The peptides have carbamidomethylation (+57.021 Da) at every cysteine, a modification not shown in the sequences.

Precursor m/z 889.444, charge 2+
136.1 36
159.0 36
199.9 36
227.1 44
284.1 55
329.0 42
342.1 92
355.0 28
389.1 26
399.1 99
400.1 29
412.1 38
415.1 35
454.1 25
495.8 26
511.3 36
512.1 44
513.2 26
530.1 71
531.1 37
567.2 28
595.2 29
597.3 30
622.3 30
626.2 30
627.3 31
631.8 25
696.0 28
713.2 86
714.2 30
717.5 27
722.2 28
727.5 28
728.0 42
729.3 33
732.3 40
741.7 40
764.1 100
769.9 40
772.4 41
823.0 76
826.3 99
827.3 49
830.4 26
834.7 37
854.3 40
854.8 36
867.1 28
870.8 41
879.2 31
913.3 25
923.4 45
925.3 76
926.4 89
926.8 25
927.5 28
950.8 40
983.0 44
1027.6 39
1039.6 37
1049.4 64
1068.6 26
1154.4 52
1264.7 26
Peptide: [Gln->pyro-Glu]-QVMGPEDIVISDVGAHK
Conf.: 0.99
PTMs: cyclisation to pyroglutamate on the N-terminus | Chemical formula: C77H124N20O26S | Calculated mass: 1776.8716 Da | Intensity explained: 30% | Precursor neutral mass: 1776.873 Da | Stretches of unproven order: Q1-M3, P5-I8, H16-K17
Ion assignments:
136.1 36 none
159.0 36 none
199.9 36 none
227.1 44 none
284.1 55 y2
329.0 42 none
342.1 92 b3
355.0 28 y3
389.1 26 none
399.1 99 b4
400.1 29 b4+i
412.1 38 y4
415.1 35 none
454.1 25 none
495.8 26 none
511.3 36 y5
512.1 44 none
513.2 26 none
530.1 71 none
531.1 37 none
567.2 28 none
595.2 29 none
597.3 30 a6
622.3 30 none
626.2 30 y6
627.3 31 none
631.8 25 none
696.0 28 none
713.2 86 y7
714.2 30 y7+i
717.5 27 none
722.2 28 b7-H2O
727.5 28 none
728.0 42 none
729.3 33 none
732.3 40 none
741.7 40 none
764.1 100 none
769.9 40 none
772.4 41 none
823.0 76 none
826.3 99 y8
827.3 49 y8+i
830.4 26 none
834.7 37 none
854.3 40 none
854.8 36 none
867.1 28 none
870.8 41 none
879.2 31 none
913.3 25 none
923.4 45 none
925.3 76 y9
926.4 89 none
926.8 25 none
927.5 28 none
950.8 40 none
983.0 44 none
1027.6 39 none
1039.6 37 none
1049.4 64 none
1068.6 26 none
1154.4 52 none
1264.7 26 none

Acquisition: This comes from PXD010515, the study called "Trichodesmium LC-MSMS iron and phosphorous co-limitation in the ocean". The biological material was derived from Trichodesmium erythraeum IMS101. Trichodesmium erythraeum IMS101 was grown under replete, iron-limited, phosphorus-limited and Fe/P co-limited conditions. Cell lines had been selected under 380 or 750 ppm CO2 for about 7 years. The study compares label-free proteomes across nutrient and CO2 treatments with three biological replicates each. Conditions of this sample: strain: IMS101. Digestion enzyme: trypsin. Spectra from Orbitrap Fusion. Fragment masses are of low resolution, good to about 0.5 m/z.